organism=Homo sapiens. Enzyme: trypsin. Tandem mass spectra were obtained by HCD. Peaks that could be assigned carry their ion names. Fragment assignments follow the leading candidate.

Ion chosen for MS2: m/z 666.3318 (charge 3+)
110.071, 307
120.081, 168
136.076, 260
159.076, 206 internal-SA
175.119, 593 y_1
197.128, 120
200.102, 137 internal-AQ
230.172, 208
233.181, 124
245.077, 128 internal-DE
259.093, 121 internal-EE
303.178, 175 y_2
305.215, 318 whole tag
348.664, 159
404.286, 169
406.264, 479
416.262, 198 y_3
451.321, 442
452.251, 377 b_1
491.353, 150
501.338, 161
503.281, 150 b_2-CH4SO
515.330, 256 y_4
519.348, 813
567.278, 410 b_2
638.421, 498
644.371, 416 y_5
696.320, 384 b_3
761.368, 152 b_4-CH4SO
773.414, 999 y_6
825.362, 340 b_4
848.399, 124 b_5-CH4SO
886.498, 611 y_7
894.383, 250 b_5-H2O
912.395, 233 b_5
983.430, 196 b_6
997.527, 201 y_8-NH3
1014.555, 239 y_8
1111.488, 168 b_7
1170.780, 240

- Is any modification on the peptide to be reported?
  Yes. The peptide carries the following: a TMTpro tag on the N-terminus and oxidation on M1.

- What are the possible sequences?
  (+304.21)-M(+15.99)DEESAQIEEVLQR, 0.99

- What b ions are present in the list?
  b1, b2, b3, b4, b5, b6 and b7.

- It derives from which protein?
  Utrophin (UTRN, P46939), residues 1802 to 1815.